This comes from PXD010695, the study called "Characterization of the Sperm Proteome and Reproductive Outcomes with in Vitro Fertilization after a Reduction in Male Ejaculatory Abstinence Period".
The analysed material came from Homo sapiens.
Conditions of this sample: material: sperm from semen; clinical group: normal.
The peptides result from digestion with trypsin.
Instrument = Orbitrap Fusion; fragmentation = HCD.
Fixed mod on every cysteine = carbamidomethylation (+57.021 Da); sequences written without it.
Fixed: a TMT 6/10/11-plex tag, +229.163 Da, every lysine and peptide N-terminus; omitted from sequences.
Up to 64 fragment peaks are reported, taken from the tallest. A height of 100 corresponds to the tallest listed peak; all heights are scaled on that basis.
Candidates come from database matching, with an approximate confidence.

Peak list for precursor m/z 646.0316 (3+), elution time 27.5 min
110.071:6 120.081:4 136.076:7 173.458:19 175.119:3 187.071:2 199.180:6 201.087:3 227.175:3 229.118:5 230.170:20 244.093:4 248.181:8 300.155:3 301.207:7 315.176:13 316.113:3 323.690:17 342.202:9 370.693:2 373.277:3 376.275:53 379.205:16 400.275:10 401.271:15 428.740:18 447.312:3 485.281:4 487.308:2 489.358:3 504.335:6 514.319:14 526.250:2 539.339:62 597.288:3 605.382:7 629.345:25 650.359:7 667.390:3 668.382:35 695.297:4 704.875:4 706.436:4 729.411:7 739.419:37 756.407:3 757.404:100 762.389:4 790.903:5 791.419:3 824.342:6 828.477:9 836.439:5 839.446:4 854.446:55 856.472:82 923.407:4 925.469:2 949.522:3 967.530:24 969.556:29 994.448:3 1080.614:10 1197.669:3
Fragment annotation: 136.08 [immonium Y] | 187.07 [DA internal] | 199.18 [LL-CO internal] | 201.09 [AE internal] | 227.18 [LL internal] | 229.12 [LD internal] | 230.17 [whole tag] | 244.09 [DQ internal] | 300.16 [LDA internal] | 301.21 [b1] | 316.11 [DAE internal] | 342.20 [LLD internal] | 376.28 [y1] | 400.28 [b2] | 514.32 [b3] | 539.34 [y2] | 629.35 [b4] | 668.38 [y3] | 729.41 [a5] | 739.42 [y4] | 757.40 [b5] | 828.48 [a6] | 836.44 [y5-H2O] | 839.45 [b6-NH3] | 854.45 [y5] | 856.47 [b6] | 949.52 [y6-H2O] | 967.53 [y6] | 969.56 [b7] | 1080.61 [y7] | 1197.67 [b9]
Plausible peptides:
* AVNDQVLLDAEYK (0.99)
PTMs: only the fixed ones
Elemental formula: C81[13C]8H144N18[15N]2O27
Backbone bonds with an ion: 12 of 12
Protein: Coiled-coil domain-containing protein 7 (CCDC7, Q96M83)
Order not fixed by the main ion series: none